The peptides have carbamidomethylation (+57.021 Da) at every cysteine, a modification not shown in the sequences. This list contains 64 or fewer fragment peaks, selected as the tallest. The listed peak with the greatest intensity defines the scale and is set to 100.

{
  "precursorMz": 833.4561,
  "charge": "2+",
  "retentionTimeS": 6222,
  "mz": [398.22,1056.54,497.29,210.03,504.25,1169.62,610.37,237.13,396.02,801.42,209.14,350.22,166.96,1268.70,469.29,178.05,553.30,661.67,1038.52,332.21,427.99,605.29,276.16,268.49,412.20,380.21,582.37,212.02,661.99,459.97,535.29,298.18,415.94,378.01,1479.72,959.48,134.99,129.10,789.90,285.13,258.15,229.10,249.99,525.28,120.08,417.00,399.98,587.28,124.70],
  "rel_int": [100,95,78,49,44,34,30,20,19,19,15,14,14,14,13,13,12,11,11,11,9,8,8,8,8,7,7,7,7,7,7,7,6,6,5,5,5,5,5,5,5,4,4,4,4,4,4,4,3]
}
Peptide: LFHVIPGTPVTPMEK (99%)
Elemental formula: C78H124N18O20S
Calculated mass: 1664.8960 Da
Bond coverage: 8 of 14
Measured neutral mass: 1664.898 Da
Order not shown by the fragments: L1-H3, G7-T8, P9-V10, P12-M13, E14-K15
Fragment ions:
y2	276.16
y4	504.25
y5	605.29
y7	801.42
y9	959.48
y10	1056.54
y11	1169.62
y12	1268.70
b3	398.22
b4	497.29
b5	610.37
y1-H2O	129.10
y2-H2O	258.15
y5-H2O	587.28
y10-H2O	1038.52
b3-H2O	380.21
a4	469.29
a5	582.37
internal HV-CO	209.14
internal PM	229.10
internal HV	237.13
internal FH	285.13
internal TPV	298.18
internal HVI	350.22
internal PGTPVT	553.30
imm F	120.08

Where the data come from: Species listed for the study: Leishmania tarentolae and Trypanosoma cruzi cruzi. The proteins underwent trypsin digestion. The instrument was Q Exactive.